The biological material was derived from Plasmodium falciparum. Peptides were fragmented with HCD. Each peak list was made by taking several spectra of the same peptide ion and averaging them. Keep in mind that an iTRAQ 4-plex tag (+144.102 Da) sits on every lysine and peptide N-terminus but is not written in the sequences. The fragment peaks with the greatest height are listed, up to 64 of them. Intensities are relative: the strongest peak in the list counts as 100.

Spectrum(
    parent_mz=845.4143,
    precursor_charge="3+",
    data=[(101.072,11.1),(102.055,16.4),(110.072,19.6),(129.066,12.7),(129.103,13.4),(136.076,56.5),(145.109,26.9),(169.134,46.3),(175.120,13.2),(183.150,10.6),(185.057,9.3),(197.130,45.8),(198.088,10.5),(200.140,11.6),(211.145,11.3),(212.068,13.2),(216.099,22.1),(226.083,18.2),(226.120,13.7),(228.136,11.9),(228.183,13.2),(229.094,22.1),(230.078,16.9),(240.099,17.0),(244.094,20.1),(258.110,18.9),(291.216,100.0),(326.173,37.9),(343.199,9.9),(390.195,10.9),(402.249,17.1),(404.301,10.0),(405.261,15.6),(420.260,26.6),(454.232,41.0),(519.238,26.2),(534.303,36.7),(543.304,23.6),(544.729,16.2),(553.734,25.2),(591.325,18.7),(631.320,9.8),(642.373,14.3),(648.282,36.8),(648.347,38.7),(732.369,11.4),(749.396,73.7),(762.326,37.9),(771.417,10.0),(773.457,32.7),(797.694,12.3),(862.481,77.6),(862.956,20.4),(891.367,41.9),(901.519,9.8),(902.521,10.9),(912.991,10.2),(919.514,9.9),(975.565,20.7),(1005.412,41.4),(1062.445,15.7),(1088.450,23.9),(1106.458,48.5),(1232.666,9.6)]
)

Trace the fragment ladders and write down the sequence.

The uncharged mass of the precursor at m/z 845.4143 (3+) is 2533.221 Da.

y ions, from the C-terminus, starting at water plus a proton (19.018):
y1 291.216: +272.198 = K(+144.10)
y2 420.260: +129.044 = E
y3 534.303: +114.043 = N
y4 648.347: +114.044 = N
y5 749.396: +101.049 = T
y6 862.481: +113.085 = L/I
y7 975.565: +113.084 = L/I
y9 1232.666: +257.101 = a gap (could be A + W, or E + Q, in either order)
Final y -> MH+: 1301.56 = a gap, not read here

b series (read from the N-terminus; start 1.007, a proton):
b2 390.195: +389.188 = a gap (could be M + N, after taking off the terminal +144.10, in either order)
b3 519.238: +129.043 = E
b4 648.282: +129.044 = E
b5 762.326: +114.044 = N
b6 891.367: +129.041 = E
b7 1005.412: +114.045 = N
b8 1106.458: +101.046 = T

b 1106.458 plus y 1232.666 differs from the neutral mass plus two protons by 196.11 = a gap (could be P + V, in either order)

Result: <389.188>EENENT<196.11><257.101>LLTNNEK, incomplete where a mass is shown. L is written for L/I.

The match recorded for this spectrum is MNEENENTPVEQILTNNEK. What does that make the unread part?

389.188 Da is (+144.10)-MN, whose residues add up to 389.185.
196.11 Da is PV, whose residues add up to 196.121.
257.101 Da is EQ, whose residues add up to 257.101.
The whole peptide comes to 2533.221 Da, against 2533.221 measured.

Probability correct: 0.99
Annotated peaks:
immonium Q	101.072
immonium E	102.055
cleaved tag	145.109
internal PV-CO	169.134
internal PV	197.130
internal NT-H2O	198.088
internal NT	216.099
internal NE-H2O	226.083
internal NN	229.094
internal EQ-H2O	240.099
internal NE	244.094
internal EQ	258.110
y1	291.216
internal PVE	326.173
b2	390.195
y2-H2O	402.249
y2	420.260
internal PVEQ	454.232
b3	519.238
y3	534.303
y4-NH3	631.320
b4	648.282
y4	648.347
y5-NH3	732.369
y5	749.396
b5	762.326
y6	862.481
b6	891.367
y7	975.565
b7	1005.412
b8-H2O	1088.450
b8	1106.458
y9	1232.666